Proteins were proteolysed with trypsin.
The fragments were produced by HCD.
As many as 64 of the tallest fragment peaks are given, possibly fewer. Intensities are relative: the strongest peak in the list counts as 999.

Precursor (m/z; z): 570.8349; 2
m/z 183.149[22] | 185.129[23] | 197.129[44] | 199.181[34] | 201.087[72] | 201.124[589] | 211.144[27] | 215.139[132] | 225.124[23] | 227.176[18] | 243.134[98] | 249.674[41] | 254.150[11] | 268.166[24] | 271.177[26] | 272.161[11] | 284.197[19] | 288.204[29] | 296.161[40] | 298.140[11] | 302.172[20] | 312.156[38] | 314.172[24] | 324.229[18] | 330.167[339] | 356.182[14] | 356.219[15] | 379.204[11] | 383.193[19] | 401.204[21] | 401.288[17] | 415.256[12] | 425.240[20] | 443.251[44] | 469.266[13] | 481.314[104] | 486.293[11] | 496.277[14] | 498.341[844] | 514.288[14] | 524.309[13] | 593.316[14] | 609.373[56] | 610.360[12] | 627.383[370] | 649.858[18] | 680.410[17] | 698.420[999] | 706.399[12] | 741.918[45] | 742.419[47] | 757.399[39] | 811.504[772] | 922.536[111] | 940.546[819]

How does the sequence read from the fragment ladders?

With a charge of 2+, the precursor at m/z 570.8349 amounts to 1139.655 Da as a neutral molecule.

y series, read from the C-terminus, starting from water plus a proton (19.018):
y2 288.204: +269.186 = a gap, perhaps L/I + R
y3 401.288: +113.084 = L/I
y4 498.341: +97.053 = P
y5 627.383: +129.042 = E
y6 698.420: +71.037 = A
y7 811.504: +113.084 = L/I
y8 940.546: +129.042 = E
Spacing between the final y ion and MH+: 200.12 = a gap, perhaps L/I + S, or T + V

b series | from N-terminus | start H+ (1.007):
b2 201.124: +200.117 = a gap, perhaps L/I + S, or T + V
b3 330.167: +129.043 = E
b4 443.251: +113.084 = L/I
b5 514.288: +71.037 = A

What the steps support is <gap 200.117>ELAEPL<gap 269.186>; they leave the rest open. I and L are not distinguished.

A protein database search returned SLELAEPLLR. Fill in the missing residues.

200.117 = SL (calculated 200.116)
269.186 = LR (calculated 269.185)
Whole peptide: calculated 1139.655 Da, measured 1139.655.

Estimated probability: 99%
Peak identities: internal PL-CO = 183.149; internal LA = 185.129; internal LL-CO = 199.181; internal AE = 201.087; b2 = 201.124; internal PL = 211.144; internal LE-CO = 215.139; internal LE-H2O = 225.124; internal LL = 227.176; internal LE = 243.134; y2-NH3 = 271.177; y2 = 288.204; internal ELA-H2O = 296.161; internal AEP = 298.140; a3 = 302.172; b3-H2O = 312.156; internal ELA = 314.172; internal PLL = 324.229; b3 = 330.167; internal LEL = 356.219; y3 = 401.288; a4 = 415.256; b4-H2O = 425.240; b4 = 443.251; y4-NH3 = 481.314; a5 = 486.293; b5-H2O = 496.277; y4 = 498.341; b5 = 514.288; y5-H2O = 609.373; y5-NH3 = 610.360; y5 = 627.383; y6-H2O = 680.410; y6 = 698.420; y7 = 811.504; y8-H2O = 922.536; y8 = 940.546